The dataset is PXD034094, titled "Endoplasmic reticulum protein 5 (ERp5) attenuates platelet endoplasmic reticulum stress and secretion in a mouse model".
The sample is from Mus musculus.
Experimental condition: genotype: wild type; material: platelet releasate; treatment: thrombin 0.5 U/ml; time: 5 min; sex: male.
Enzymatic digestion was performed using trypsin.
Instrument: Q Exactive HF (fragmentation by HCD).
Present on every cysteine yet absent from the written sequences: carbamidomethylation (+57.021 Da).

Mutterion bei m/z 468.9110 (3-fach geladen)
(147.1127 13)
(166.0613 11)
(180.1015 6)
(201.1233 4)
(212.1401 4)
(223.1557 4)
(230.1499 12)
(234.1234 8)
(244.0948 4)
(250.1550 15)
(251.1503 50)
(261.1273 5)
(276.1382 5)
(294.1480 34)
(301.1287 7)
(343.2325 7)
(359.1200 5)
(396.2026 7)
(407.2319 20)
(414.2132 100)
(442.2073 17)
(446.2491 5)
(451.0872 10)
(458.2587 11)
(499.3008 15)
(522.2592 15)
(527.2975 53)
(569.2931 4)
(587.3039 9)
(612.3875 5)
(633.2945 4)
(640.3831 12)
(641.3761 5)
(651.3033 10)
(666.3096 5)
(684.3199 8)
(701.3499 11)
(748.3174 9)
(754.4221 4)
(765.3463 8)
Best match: IHYLLNEDIM(+15.99)K
How sure: near certain
Lower-ranked matches: none close
Mods: oxidation on M10 | Formula: C63H101N15O19S | Theoretical neutral mass: 1403.7119 Da | Precursor mass error: -0.5 ppm | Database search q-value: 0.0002 | Protein's organism: Mus musculus | Residues the ladder does not order: I1-H2
Peak annotations:
(147.1127 13) <y1>
(166.0613 11) <?>
(180.1015 6) <?>
(201.1233 4) <?>
(212.1401 4) <?>
(223.1557 4) <a2>
(230.1499 12) <y2-CH4SO>
(234.1234 8) <?>
(244.0948 4) <NE internal>
(250.1550 15) <?>
(251.1503 50) <b2>
(261.1273 5) <IM(+15.99) internal>
(276.1382 5) <y2-H2O>
(294.1480 34) <y2>
(301.1287 7) <HY internal>
(343.2325 7) <y3-CH4SO>
(359.1200 5) <NED internal>
(396.2026 7) <b3-H2O>
(407.2319 20) <y3>
(414.2132 100) <b3>
(442.2073 17) <?>
(446.2491 5) <?>
(451.0872 10) <?>
(458.2587 11) <y4-CH4SO>
(499.3008 15) <a4>
(522.2592 15) <y4>
(527.2975 53) <b4>
(569.2931 4) <?>
(587.3039 9) <y5-CH4SO>
(612.3875 5) <a5>
(633.2945 4) <y5-H2O>
(640.3831 12) <b5>
(641.3761 5) <?>
(651.3033 10) <y5>
(666.3096 5) <?>
(684.3199 8) <?>
(701.3499 11) <y6-CH4SO>
(748.3174 9) <y6-NH3>
(754.4221 4) <b6>
(765.3463 8) <y6>